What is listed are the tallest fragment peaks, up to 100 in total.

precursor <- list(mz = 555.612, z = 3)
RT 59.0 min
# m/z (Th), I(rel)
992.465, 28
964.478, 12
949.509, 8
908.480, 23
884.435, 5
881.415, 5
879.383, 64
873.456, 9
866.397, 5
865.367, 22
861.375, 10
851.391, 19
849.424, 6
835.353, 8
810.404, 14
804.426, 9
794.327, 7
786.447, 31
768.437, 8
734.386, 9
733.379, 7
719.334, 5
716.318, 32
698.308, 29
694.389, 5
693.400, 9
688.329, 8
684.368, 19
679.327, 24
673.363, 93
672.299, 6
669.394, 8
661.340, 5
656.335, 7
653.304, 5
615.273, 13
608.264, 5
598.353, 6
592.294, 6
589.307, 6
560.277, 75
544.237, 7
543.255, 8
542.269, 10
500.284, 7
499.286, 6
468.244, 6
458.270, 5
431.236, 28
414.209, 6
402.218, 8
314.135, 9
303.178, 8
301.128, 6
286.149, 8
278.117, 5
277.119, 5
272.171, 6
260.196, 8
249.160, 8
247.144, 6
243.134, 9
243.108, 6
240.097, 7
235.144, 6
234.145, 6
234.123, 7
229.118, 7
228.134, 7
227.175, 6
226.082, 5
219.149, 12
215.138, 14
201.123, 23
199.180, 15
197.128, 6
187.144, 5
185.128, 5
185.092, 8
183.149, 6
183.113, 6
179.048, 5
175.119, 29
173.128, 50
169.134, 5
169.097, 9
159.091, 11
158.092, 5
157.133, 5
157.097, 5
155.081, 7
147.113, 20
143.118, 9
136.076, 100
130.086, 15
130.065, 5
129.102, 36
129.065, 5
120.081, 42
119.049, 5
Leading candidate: EREEATYLLEQQR
Match probability: 99%
Modifications: none
Monoisotopic mass: 1663.8166 Da
Matched intensity: 51%
Backbone bonds with an ion: 10 of 12
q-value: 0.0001
From protein: Kinesin-like protein KIF1A (Kif1a, P33173)
Residues: 652-664
Observed mass: 1663.814 Da
Assigned peaks: 136.076 [Y immonium], 158.092 [y1-NH3], 175.119 [y1], 199.180 [LL-CO internal], 215.138 [LE-CO internal], 227.175 [LL internal], 243.134 [LE internal], 286.149 [b2], 303.178 [y2], 414.209 [y3-NH3], 431.236 [y3], 542.269 [y4-H2O], 543.255 [y4-NH3], 544.237 [b4], 560.277 [y4], 615.273 [b5], 656.335 [y5-NH3], 673.363 [y5], 688.329 [a6], 698.308 [b6-H2O], 716.318 [b6], 768.437 [y6-H2O], 786.447 [y6], 851.391 [a7], 861.375 [b7-H2O], 879.383 [b7], 949.509 [y7], 964.478 [a8], 992.465 [b8]
Probably co-isolated: KADIGIAM(+15.99)GISGSDVSK/3 at m/z 555.62, with 147.113 [y1], 234.145 [y2], 592.294 [y6], 598.353 [b6], 669.394 [b7], 679.327 [y7]

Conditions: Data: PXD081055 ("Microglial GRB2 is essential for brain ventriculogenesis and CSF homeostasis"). Organism: Mus musculus. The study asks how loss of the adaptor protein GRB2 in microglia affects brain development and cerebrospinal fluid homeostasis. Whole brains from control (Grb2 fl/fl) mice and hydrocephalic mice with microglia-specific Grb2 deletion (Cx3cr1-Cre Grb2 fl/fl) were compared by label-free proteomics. Recorded for this sample: material: whole brain; genotype: wild type (Grb2 fl/fl control). Digestion: trypsin. Note that the data were acquired on Q Exactive Plus with HCD fragmentation.